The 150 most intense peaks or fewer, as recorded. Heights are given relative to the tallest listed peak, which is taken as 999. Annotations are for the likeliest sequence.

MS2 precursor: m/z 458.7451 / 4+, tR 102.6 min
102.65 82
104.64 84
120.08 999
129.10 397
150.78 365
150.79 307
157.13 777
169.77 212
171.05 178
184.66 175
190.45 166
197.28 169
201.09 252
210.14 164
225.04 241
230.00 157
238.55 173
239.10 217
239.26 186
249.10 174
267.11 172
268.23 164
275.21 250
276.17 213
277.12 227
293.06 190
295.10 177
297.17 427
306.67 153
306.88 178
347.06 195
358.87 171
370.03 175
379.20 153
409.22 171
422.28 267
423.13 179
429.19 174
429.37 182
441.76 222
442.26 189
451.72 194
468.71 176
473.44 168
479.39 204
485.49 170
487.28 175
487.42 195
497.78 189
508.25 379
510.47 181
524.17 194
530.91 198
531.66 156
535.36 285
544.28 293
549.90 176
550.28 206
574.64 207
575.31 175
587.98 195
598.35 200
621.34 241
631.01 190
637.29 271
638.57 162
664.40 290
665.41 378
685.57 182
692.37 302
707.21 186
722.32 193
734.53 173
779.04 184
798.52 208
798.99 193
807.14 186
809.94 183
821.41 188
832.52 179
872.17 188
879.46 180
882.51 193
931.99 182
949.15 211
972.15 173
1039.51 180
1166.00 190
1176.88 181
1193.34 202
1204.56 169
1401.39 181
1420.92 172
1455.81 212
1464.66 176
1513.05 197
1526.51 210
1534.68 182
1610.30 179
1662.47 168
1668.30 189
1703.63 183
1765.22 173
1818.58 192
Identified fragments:
275.21  y2
422.28  y3
535.36  y4
664.40  y5
882.51  y7
441.76  y7^2
508.25  b5
621.34  b6
692.37  b7
821.41  b8
129.10  y1-H2O
157.13  a2
120.08  imm F
442.26  y7^2 M+1
Ranked matches: {"AIEHGLAEEAFEIFKK": "secure, 99%"}
Calculated monoisotopic mass: 1830.9516 Da
Precursor mass error: -0.2 ppm
Backbone bonds with an ion: 9 of 15
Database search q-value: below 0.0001
Species: Chlamydomonas reinhardtii
Precursor neutral mass: 1830.951 Da
Order not fixed by the main ion series: A1-G5, A10-F11

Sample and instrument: Species sampled: Chlamydomonas reinhardtii. Experimental condition: material: soluble secretome of mating gametes; extract: SDS-PAGE gel slice, tryptic digest. The digesting enzyme was trypsin. Which instrument? Orbitrap Fusion.